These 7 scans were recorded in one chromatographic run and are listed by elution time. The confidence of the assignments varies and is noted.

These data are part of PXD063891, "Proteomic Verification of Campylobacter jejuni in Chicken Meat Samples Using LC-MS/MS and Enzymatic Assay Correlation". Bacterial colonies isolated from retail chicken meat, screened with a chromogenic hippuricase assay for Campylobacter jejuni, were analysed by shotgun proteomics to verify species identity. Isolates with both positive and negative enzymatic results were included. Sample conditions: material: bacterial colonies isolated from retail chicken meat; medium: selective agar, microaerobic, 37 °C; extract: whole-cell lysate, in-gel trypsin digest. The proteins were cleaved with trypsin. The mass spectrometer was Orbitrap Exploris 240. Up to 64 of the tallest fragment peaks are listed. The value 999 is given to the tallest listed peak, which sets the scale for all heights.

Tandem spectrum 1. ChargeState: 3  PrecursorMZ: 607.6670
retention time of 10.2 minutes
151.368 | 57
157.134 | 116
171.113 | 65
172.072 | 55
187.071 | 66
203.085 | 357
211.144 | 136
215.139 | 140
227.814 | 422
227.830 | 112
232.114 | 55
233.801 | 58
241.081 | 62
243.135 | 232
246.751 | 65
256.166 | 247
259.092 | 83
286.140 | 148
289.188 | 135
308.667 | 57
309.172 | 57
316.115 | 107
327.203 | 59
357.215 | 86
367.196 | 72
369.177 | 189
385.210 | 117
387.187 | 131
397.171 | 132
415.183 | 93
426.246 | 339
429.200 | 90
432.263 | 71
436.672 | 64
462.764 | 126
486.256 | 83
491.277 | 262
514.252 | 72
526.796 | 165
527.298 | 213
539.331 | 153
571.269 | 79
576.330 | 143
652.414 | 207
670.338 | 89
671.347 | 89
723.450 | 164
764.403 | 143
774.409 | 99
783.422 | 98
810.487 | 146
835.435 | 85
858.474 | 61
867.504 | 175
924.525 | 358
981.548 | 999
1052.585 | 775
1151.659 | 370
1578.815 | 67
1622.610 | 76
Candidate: AAIEEGVVAGGGSALIHAAK (confident)
Modified residues: none
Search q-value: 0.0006
Order taken from the database: A1-I3, A18-K20
Marked peaks:
mz,ion
289.188,y3
426.246,y4
539.331,y5
652.414,y6
723.450,y7
810.487,y8
867.504,y9
924.525,y10
462.764,y10^2
981.548,y11
491.277,y11^2
1052.585,y12
526.796,y12^2
1151.659,y13
576.330,y13^2
783.422,y17^2
256.166,b3
385.210,b4
514.252,b5
571.269,b6
670.338,b7
774.409,y17-H2O^2
367.196,b4-H2O
357.215,a4
486.256,a5
171.113,int. VA
172.072,int. GGG
187.071,int. EG
215.139,int. IE-CO
241.081,int. EE-H2O
243.135,int. IE
259.092,int. EE
286.140,int. EGV
316.115,int. EEG
327.203,int. GVVA
415.183,int. EEGV
429.200,int. IEEG
527.298,y12^2+i

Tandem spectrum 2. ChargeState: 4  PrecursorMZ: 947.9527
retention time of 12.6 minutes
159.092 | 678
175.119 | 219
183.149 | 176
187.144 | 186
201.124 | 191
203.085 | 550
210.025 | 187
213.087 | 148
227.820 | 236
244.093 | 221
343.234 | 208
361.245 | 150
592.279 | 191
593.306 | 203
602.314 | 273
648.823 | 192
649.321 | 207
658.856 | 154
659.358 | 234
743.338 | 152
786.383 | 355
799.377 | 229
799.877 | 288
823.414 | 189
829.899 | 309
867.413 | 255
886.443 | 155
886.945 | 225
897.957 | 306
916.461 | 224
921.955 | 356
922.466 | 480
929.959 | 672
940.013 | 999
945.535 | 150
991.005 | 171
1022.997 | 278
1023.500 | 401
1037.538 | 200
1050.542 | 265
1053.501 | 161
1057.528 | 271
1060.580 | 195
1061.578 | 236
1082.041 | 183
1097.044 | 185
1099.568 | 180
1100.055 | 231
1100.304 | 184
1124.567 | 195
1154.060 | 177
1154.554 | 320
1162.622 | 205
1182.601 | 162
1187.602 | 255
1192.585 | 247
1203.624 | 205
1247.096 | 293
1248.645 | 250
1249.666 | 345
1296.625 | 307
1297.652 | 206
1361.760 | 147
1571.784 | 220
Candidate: LPDSGLRSPNMQWDFWSLSPESAHQVAYLM[Oxidation]GPR (probable)
Modified residues: oxidation on M30
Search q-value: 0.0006
Order taken from the database: L1-N10, M11-Q12, P20-A23, Q25-V26, A27-P32
Marked peaks:
mz,ion
175.119,y1
823.414,y7
1050.542,y9
1187.602,y10
1571.784,y14
786.383,y14^2
829.899,y15^2
886.443,y16^2
929.959,y17^2
1022.997,y18^2
1154.060,y20^2
1247.096,y21^2
1037.538,b10
1296.625,b12
648.823,b12^2
799.377,b14^2
897.957,y17-CH4SO^2
991.005,y18-CH4SO^2
183.149,a2
159.092,immonium W
649.321,b12^2+i
799.877,b14^2+i
886.945,y16^2+i
1023.500,y18^2+i
1154.554,y20^2+i

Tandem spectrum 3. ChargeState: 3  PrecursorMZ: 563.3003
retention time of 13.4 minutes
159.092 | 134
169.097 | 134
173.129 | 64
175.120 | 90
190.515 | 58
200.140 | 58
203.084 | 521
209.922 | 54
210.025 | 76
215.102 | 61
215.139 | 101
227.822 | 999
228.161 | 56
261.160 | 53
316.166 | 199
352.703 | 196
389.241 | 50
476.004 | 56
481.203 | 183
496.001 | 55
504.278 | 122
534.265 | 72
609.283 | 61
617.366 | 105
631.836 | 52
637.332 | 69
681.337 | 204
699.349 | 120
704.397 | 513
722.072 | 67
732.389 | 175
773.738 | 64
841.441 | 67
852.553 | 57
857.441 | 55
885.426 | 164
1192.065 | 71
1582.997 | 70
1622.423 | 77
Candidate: DVIHSFWVPAFLEK (probable)
Modified residues: none
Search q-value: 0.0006
Order taken from the database: D1-V2, I3-F6, P9-F11, L12-K14
Marked peaks:
mz,ion
389.241,y3
704.397,y6
352.703,y6^2
215.102,b2
699.349,b6
885.426,b7
534.265,b5-H2O
681.337,b6-H2O
316.166,int. PAF
159.092,immonium W

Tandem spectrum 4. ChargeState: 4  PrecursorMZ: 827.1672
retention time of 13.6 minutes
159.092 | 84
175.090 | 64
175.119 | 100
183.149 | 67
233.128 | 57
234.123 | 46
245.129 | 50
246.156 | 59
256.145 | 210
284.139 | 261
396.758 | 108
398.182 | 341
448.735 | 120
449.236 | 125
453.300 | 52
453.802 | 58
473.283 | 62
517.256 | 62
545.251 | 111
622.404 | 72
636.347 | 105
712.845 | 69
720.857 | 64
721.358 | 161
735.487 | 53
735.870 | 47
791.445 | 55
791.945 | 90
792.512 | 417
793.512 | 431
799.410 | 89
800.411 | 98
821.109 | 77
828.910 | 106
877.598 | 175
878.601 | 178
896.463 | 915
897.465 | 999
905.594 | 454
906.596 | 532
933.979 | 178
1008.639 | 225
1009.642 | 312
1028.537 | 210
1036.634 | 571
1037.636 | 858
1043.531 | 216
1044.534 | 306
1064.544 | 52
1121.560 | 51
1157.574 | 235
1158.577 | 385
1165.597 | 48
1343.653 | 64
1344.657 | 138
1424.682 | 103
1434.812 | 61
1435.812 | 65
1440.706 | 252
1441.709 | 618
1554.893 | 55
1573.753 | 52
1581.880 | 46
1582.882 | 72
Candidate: AMYDQTLKLPFMPLWSFAHPQAIDLSER (probable)
Modified residues: none
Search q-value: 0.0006
Order taken from the database: A1-L9, P10-M12, P13-L14, S16-A18, P20-I23, D24-E27
Marked peaks:
mz,ion
175.119,y1
1028.537,y9
1165.597,y10
735.870,y13^2
828.910,y14^2
933.979,y16^2
1121.560,y19^2
1064.544,b9
896.463,b23^3
175.090,a2
159.092,immonium W
Likely interfering peptide: RPVGVILGIMPWNFPYYQVAR, charge 3, m/z 826.12; its peaks: y2 246.156, y4 473.283, b6 622.404, y5 636.347, b7 735.487, b8 792.512, y6 799.410, b9 905.594, b10 1036.634, y8 1043.531, y9 1157.574, y10 1343.653, y11 1440.706

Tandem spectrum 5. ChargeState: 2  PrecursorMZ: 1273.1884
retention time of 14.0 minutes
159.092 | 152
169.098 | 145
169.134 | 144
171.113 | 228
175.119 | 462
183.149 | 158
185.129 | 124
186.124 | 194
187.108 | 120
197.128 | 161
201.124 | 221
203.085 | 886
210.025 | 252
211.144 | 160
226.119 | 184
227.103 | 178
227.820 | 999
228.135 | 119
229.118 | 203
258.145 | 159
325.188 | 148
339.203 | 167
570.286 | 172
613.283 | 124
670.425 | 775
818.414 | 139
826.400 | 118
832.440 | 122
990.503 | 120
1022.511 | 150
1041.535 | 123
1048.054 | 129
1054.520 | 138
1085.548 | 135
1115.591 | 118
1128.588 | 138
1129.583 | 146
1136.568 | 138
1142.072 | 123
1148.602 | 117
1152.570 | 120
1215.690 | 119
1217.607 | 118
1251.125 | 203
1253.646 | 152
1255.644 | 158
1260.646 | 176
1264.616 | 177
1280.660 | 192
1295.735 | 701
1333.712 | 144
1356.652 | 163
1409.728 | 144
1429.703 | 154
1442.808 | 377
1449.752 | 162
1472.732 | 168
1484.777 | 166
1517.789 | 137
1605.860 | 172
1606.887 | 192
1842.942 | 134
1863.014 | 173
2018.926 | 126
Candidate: INVDGALGSLYFPGTAAIDPALLTR (probable)
Modified residues: none
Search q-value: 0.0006
Order taken from the database: I1-N2, V3-A6, G8-L10, P13-D19, P20-T24
Marked peaks:
mz,ion
175.119,y1
670.425,y6
1295.735,y13
1442.808,y14
1605.860,y15
1863.014,y18
228.135,b2
570.286,b6
1085.548,b11-H2O
258.145,int. LGS

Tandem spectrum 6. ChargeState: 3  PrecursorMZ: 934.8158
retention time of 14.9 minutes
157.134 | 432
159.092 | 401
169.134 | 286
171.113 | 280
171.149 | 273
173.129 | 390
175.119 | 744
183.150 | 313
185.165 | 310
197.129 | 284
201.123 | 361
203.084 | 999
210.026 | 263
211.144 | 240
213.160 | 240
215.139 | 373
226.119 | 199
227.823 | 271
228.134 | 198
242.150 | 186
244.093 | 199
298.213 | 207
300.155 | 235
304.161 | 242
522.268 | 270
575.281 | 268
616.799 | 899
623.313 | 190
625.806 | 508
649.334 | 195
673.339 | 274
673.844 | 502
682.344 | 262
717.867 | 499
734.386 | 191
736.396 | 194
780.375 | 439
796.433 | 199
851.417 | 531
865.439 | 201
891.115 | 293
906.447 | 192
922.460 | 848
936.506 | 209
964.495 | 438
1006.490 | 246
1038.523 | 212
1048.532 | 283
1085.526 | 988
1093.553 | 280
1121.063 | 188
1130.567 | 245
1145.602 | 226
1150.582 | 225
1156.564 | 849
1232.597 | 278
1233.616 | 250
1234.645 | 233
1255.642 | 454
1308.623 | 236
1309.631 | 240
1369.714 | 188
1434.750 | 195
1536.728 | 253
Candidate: PDSHLLASADAATLALVAYGELTAFER (confident)
Modified residues: none
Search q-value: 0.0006
Order taken from the database: P1-A7, S8-A12
Marked peaks:
mz,ion
175.119,y1
304.161,y2
226.119,y3^2
522.268,y4
623.313,y5
736.396,y6
865.439,y7
922.460,y8
1085.526,y9
1156.564,y10
1255.642,y11
734.386,b7
575.281,b12^2
625.806,b13^2
682.344,b14^2
717.867,b15^2
1232.597,b13-H2O
616.799,b13-H2O^2
673.339,b14-H2O^2
298.213,int. LLA
300.155,int. GEL

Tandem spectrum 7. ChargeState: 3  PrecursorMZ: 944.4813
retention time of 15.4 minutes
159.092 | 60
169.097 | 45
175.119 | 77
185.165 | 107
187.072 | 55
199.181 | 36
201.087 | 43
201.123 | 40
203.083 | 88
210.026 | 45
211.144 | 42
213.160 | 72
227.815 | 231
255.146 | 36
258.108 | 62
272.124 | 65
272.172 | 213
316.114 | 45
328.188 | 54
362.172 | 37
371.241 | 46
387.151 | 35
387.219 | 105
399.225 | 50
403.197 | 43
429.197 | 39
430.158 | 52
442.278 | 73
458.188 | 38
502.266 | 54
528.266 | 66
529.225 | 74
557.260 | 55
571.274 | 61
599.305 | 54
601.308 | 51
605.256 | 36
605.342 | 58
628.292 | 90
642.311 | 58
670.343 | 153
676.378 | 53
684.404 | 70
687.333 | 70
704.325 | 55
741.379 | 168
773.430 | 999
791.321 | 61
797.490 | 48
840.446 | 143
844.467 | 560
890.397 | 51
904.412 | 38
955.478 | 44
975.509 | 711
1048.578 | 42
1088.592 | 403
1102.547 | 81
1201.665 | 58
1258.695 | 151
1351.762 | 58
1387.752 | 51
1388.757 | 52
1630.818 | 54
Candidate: LVDAEAAAVDFVDGAEGLLMAPAYAVPR (likely) / IVDAEAAAVDFVDGAEGLLMAPAYAVPR (unlikely)
These differ only by I and L, which have the same mass.
Marked peaks for the leading candidate:
mz,ion
175.119,y1
272.172,y2
371.241,y3
442.278,y4
605.342,y5
676.378,y6
773.430,y7
387.219,y7^2
844.467,y8
975.509,y9
1088.592,y10
1201.665,y11
1258.695,y12
1387.752,y13
1630.818,y16
213.160,b2
328.188,b3
399.225,b4
528.266,b5
599.305,b6
670.343,b7
741.379,b8
840.446,b9
955.478,b10
1102.547,b11
255.146,y2-NH3
185.165,a2
169.097,int. AP
187.072,int. DA
201.087,int. AE
203.083,int. MA
258.108,int. GAE
272.124,int. AEA
316.114,int. DAE
362.172,int. VDF
387.151,int. DAEA
403.197,int. APAY
502.266,int. PAYAV
1388.757,y13+i